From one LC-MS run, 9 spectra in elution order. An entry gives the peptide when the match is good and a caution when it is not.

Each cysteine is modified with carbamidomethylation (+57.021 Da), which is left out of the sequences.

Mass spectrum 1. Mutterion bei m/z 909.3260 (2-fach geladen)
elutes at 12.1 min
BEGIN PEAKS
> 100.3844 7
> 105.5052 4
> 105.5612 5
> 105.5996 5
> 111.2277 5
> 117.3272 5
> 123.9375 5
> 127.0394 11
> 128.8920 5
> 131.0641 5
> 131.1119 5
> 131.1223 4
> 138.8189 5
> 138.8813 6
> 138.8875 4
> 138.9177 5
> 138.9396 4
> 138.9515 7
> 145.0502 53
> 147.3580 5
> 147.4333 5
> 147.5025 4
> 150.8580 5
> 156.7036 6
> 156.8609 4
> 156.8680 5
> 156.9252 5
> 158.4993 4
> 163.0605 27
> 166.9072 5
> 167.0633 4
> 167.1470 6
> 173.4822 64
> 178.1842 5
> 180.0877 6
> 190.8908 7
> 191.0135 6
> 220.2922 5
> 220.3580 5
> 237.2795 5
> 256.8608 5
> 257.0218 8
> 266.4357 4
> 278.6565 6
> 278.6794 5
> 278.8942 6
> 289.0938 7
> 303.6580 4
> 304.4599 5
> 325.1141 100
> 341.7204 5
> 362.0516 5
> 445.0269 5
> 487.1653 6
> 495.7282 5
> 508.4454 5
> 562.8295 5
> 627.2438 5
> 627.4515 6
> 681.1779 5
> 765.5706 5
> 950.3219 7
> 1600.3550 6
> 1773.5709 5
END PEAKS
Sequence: unidentified

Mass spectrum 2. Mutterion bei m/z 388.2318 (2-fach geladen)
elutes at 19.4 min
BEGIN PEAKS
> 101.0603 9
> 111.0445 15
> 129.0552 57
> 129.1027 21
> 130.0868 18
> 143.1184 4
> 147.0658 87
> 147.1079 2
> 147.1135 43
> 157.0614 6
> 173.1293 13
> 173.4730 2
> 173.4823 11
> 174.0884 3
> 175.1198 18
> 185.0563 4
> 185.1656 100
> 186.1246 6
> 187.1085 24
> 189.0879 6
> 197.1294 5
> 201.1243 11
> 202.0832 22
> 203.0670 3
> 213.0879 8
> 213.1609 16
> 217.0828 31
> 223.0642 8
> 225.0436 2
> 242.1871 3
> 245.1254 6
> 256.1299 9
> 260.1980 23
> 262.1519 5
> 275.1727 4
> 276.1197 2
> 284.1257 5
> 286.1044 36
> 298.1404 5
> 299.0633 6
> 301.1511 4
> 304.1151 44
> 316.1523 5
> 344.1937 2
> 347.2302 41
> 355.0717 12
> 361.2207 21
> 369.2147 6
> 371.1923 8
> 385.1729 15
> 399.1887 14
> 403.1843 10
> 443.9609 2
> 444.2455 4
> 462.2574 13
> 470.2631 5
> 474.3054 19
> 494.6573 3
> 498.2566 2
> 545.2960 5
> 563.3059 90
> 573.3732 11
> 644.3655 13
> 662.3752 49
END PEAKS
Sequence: IVTDSIK (high, 98%)
Fragment ions: 129.1027 is y1-H2O, 130.0868 is y1-NH3, 147.1135 is y1, 185.1656 is a2, 213.1609 is b2, 242.1871 is y2-H2O, 260.1980 is y2, 286.1044 is internal TDS-H2O, 298.1404 is internal VTD-H2O, 304.1151 is internal TDS, 316.1523 is internal VTD, 347.2302 is y3, 403.1843 is internal VTDS, 444.2455 is y4-H2O, 462.2574 is y4, 498.2566 is b5-H2O, 545.2960 is y5-H2O, 563.3059 is y5, 644.3655 is y6-H2O, 662.3752 is y6
Likely also present: SNVIVSR (2+, m/z 387.73): 175.1198 is y1, 202.0832 is b2, 262.1519 is y2, 301.1511 is b3, 361.2207 is y3, 474.3054 is y4, 573.3732 is y5

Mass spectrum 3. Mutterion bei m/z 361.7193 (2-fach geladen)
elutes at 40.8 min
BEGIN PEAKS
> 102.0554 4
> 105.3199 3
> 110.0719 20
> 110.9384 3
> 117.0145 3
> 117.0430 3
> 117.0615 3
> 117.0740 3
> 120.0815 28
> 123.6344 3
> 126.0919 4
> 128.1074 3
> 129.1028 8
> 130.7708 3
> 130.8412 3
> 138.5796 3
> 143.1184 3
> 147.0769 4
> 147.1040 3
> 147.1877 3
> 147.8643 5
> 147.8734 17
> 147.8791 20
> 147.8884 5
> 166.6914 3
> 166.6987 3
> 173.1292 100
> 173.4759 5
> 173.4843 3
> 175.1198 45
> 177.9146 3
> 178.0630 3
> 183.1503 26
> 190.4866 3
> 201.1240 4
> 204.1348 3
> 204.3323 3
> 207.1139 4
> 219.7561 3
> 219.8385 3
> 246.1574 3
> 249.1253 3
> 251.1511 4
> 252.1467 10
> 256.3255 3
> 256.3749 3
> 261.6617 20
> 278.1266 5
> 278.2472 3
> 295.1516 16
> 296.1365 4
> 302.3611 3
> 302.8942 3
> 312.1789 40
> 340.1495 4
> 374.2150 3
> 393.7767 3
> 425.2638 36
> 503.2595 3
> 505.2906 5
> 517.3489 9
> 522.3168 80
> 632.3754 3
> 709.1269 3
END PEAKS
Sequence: no reliable match

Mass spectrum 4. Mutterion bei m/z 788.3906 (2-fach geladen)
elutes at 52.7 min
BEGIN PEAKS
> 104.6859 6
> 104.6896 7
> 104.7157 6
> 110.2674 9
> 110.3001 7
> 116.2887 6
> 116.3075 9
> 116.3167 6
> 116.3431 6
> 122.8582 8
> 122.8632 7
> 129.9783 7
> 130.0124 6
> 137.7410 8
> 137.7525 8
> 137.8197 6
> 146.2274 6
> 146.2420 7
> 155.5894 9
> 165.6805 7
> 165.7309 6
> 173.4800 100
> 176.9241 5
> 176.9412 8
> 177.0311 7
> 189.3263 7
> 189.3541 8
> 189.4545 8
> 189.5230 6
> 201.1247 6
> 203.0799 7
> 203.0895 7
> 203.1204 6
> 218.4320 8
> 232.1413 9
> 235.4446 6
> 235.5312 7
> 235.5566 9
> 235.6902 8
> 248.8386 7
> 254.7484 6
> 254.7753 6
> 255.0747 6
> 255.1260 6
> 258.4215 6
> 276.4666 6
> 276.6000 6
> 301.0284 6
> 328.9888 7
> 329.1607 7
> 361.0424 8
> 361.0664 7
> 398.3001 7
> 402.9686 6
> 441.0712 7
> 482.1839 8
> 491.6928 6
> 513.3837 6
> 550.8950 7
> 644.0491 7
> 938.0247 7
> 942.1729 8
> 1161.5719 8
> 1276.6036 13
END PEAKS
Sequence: VTVDCGDNSGLLIGR (medium, 65%)
Fragment ions: 201.1247 is b2, 232.1413 is y2, 1161.5719 is y11, 1276.6036 is y12

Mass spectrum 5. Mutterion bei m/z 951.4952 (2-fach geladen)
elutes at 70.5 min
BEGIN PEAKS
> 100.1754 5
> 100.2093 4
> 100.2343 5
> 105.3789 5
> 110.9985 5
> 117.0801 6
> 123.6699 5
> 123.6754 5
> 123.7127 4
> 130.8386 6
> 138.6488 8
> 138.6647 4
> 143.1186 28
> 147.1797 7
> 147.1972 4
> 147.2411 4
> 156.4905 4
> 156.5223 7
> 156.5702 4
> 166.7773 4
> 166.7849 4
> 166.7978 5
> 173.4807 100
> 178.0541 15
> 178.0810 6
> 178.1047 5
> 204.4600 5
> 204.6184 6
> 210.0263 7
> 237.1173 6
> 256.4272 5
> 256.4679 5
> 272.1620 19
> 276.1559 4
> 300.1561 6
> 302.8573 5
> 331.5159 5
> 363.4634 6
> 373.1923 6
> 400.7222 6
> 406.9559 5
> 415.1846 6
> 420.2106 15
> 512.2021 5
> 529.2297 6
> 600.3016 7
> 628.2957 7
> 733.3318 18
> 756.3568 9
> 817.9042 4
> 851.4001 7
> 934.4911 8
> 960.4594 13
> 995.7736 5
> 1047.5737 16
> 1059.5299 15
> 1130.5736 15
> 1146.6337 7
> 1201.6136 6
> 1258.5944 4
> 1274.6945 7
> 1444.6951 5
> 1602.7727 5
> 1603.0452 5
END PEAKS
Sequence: no peptide assigned

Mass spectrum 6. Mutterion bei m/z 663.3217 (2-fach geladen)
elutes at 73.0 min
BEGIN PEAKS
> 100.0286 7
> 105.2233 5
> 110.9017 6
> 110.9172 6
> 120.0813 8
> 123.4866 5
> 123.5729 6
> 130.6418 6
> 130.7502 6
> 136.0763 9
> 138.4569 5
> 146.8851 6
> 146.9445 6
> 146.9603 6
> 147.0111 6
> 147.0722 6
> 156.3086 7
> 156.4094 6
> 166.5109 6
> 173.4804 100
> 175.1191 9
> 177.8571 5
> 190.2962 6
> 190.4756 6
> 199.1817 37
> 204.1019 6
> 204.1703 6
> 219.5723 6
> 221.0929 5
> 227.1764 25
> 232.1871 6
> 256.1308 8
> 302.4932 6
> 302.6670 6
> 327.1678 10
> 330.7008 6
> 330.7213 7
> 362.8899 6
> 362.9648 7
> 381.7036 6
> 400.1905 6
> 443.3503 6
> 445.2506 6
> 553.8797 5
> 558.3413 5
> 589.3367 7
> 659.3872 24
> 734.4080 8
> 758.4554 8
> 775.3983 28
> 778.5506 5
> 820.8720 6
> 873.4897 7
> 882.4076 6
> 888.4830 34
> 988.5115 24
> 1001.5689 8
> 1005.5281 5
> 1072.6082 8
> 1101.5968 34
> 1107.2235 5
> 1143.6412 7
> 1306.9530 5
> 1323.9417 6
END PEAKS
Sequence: no reliable match

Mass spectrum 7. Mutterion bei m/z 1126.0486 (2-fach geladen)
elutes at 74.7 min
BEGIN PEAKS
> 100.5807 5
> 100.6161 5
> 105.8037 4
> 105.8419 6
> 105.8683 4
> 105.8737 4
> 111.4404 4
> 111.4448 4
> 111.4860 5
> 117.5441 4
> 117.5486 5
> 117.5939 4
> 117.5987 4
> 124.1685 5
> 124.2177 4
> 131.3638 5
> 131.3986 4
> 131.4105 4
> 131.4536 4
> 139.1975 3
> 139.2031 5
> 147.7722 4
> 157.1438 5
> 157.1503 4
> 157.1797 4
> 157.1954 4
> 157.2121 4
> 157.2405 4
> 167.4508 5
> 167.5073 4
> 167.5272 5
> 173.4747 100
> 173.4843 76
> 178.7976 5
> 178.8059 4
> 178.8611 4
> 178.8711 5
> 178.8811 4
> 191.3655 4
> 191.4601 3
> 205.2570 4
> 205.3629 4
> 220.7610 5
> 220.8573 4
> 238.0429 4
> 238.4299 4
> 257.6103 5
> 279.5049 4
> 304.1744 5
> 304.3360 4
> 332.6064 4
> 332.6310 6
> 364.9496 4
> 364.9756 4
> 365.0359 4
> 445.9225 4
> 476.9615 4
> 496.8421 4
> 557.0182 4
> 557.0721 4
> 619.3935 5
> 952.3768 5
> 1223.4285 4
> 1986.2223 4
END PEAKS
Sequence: no reliable match

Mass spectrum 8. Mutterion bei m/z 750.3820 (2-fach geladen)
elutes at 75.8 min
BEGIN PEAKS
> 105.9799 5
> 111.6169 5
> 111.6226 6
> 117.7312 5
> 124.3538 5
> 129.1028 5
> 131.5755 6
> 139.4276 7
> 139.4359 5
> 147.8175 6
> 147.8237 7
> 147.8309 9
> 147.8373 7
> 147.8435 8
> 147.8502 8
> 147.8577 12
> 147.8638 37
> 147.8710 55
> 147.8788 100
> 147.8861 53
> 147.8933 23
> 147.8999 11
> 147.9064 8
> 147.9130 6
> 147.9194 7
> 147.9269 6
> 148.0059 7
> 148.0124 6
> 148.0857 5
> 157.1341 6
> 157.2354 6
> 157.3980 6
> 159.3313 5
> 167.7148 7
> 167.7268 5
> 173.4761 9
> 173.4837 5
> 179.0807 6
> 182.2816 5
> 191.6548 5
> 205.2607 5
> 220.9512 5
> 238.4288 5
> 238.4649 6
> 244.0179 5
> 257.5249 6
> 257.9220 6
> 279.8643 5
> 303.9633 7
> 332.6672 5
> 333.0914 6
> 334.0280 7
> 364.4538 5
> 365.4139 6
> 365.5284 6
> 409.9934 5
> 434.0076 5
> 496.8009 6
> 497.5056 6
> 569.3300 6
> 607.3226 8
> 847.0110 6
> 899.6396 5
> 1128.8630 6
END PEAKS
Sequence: VFVSMDTLDFAVR (low, 60%)
Fragment ions: 607.3226 is y5

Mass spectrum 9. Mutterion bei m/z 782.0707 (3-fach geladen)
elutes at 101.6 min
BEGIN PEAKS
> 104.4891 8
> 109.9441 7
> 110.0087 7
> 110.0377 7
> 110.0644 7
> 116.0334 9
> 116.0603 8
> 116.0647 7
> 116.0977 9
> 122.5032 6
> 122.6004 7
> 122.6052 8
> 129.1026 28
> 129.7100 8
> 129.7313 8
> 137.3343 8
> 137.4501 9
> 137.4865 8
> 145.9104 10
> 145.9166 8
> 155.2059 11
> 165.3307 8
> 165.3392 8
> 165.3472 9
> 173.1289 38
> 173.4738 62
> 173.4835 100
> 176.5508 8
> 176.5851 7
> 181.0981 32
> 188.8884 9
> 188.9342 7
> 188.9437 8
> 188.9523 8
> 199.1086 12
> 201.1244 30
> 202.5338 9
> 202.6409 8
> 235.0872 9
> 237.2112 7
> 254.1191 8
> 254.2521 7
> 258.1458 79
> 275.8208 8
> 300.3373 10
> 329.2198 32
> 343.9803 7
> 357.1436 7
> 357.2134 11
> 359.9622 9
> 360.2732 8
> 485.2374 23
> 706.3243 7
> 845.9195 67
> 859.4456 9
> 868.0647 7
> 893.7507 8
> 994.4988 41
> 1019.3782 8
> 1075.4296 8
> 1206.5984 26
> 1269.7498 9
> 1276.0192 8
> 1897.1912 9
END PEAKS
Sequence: SLGVPTVPGSDKPIYDELEAEK (low, 60%)
Fragment ions: 129.1026 is y1-H2O, 173.1289 is a2, 201.1244 is b2, 258.1458 is b3, 329.2198 is a4, 357.1436 is internal PGSD, 357.2134 is b4, 485.2374 is internal PGSDK, 845.9195 is y15^2+, 994.4988 is y18^2+, 1206.5984 is y10

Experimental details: The analysed material came from Nitratidesulfovibrio vulgaris str. Hildenborough. Sample details: strain: Hildenborough DSM 644; material: whole cell pellet; treatment: no sulfamethoxazole; dose: 0 µM; medium: hydrogen, acetate, sulfate; time: day 31, late stationary phase; extract: tryptic digest of crude extract. The proteins had been digested by trypsin. Instrument: Orbitrap Fusion; fragmentation: HCD.